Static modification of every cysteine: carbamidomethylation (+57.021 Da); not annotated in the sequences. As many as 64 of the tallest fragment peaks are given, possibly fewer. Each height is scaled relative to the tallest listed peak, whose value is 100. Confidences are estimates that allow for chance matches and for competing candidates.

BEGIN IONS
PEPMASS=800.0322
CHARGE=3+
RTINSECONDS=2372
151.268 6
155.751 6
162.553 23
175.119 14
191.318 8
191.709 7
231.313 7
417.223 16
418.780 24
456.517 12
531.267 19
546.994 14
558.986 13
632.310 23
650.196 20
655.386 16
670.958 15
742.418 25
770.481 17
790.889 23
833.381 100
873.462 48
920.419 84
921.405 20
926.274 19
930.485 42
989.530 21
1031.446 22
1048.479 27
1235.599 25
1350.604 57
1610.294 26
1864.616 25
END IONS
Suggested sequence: RLQLGSSMGSSMDQSSNTNQNR
P(correct): 0.99
Other contenders: -
Elemental formula: C91H156N34O38S2
Monoisotopic mass: 2397.0761 Da
Share of listed intensity explained: 63%
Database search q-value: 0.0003
Stretches of unproven order: R1-S6, S10-M12, S16-N17, Q20-N21
Interpreted peaks: 175.119 is y1, 417.223 is y3, 531.267 is y4, 632.310 is y5, 655.386 is b6, 742.418 is b7, 833.381 is y7, 873.462 is b8, 920.419 is y8, 930.485 is b9, 1031.446 is y9-NH3, 1048.479 is y9, 1235.599 is b12, 1350.604 is b13

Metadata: Sample origin: Carassius carassius. Sample details: material: brain; extract: phosphopeptides (TiO2 enrichment). Enzymatic digestion was performed using trypsin. Data acquired on Q Exactive.